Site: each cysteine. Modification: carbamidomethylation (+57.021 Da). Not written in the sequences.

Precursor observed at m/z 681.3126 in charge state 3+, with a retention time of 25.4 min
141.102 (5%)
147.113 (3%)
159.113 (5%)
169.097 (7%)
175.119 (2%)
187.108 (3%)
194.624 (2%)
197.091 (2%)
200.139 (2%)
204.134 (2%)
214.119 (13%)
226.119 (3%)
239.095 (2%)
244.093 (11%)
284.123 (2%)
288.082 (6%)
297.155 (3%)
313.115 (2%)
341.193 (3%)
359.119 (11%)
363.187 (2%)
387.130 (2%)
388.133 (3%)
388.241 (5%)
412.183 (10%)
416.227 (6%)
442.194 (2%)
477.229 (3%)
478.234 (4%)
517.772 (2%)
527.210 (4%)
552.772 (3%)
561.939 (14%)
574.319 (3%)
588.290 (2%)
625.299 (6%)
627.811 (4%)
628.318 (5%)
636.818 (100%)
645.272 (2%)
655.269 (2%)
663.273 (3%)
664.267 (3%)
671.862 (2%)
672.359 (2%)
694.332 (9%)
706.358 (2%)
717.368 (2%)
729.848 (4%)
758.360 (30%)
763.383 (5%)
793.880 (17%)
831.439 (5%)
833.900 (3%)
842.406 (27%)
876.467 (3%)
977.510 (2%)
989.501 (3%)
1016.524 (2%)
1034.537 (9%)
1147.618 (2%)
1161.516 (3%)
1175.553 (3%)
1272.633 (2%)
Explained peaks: 175.119 is y1, 388.241 is y3, 194.624 is y3 2+, 831.439 is y8, 416.227 is y8 2+, 552.772 is y11 2+, 588.290 is y12 2+, 1272.633 is y13, 636.818 is y13 2+, 694.332 is y14 2+, 729.848 is y15 2+, 758.360 is y16 2+, 793.880 is y17 2+, 842.406 is y18 2+, 244.093 is b3, 359.119 is b4, 527.210 is b6, 655.269 is b8, 627.811 is y13-H2O 2+, 833.900 is y18-NH3 2+, 141.102 is int PA-CO, 169.097 is int PA, 226.119 is int PAG, 284.123 is int DPA, 288.082 is int GDD, 297.155 is int PAGA, 412.183 is int PAGAD, 442.194 is int PAGTD, 628.318 is y13-H2O 2+ M+1
Peptide: AGDDPAGADPAGTDLAGSDRGR - 0.99
Calculated monoisotopic mass: 2040.9097 Da
Cleavages seen: 12 of 21
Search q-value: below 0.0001
Protein match: Uncharacterized protein (FRAAL1241, Q0RRB8)
Protein positions: 26-47
Observed mass: 2040.916 Da

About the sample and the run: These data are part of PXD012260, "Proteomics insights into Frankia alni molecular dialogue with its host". The sample material stems from Frankia alni ACN14a. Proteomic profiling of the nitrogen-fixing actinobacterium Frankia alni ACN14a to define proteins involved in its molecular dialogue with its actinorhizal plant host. Recorded for this sample: strain: ACN14a. Peptides were produced with trypsin as the protease. Spectrometer: Q Exactive.